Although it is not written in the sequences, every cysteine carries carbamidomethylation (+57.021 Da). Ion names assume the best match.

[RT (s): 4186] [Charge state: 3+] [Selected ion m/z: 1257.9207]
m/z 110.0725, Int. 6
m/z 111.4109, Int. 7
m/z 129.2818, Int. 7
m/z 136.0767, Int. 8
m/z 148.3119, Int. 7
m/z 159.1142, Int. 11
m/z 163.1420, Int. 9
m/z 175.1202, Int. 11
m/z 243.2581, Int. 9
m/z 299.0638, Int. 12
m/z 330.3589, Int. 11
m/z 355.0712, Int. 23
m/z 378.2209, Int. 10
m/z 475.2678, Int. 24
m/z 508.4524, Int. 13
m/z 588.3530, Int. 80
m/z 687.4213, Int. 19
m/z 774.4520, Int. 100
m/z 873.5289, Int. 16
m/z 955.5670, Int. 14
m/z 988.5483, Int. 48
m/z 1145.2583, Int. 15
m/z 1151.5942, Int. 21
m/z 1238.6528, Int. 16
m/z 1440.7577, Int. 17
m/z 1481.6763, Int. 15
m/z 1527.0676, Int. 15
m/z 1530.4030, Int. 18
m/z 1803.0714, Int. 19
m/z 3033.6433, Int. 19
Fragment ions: 175.12 = y1, 475.27 = y4, 588.35 = y5, 687.42 = y6, 774.45 = y7, 873.53 = y8, 988.55 = y9, 1151.59 = y10, 1238.65 = y11, 1440.76 = y13, 1481.68 = y27-H2O^2+, 159.11 = a2, 110.07 = immonium H, 136.08 = immonium Y
Peptide: SVPEIHEQLVTYDEEGGGEM[Oxidation]DTTSYDVSVLNSVR (0.90)
Molecular formula: C159H247N41O63S; Monoisotopic mass: 3770.7105 Da; Error: +7.9 ppm

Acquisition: Taxon: Homo sapiens. Proteins were digested with trypsin. Dissociation method: HCD.